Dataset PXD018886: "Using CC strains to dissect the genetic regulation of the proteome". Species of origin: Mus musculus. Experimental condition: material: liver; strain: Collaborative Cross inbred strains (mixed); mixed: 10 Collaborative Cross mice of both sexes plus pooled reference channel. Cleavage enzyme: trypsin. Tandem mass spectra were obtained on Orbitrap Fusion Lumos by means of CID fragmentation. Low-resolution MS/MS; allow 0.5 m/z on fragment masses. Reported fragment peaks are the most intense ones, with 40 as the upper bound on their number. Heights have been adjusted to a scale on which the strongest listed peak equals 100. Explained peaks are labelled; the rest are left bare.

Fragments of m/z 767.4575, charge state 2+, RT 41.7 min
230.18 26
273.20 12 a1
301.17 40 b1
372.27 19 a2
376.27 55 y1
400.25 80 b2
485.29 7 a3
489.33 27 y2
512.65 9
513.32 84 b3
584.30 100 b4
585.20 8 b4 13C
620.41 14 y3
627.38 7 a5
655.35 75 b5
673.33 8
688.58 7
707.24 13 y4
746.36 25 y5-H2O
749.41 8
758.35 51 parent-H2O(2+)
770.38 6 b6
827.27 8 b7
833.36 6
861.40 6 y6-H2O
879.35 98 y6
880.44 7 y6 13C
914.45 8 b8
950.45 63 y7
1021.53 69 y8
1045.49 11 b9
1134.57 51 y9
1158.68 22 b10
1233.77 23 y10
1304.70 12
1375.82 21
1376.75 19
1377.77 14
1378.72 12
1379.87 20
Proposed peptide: (tmt)-AVLAAN(deam)GSMLK(tmt)
Posterior probability: 0.99
Mods: a TMT 6/10/11-plex tag on the N-terminus, deamidation on N6 and a TMT 6/10/11-plex tag on K11; Molecular formula: C62[13C]8H122N14[15N]2O19S; Matched intensity: 86%; Bonds covered: 10 of 10; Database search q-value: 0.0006; Neutral mass: 1532.900 Da; Order not shown by the fragments: none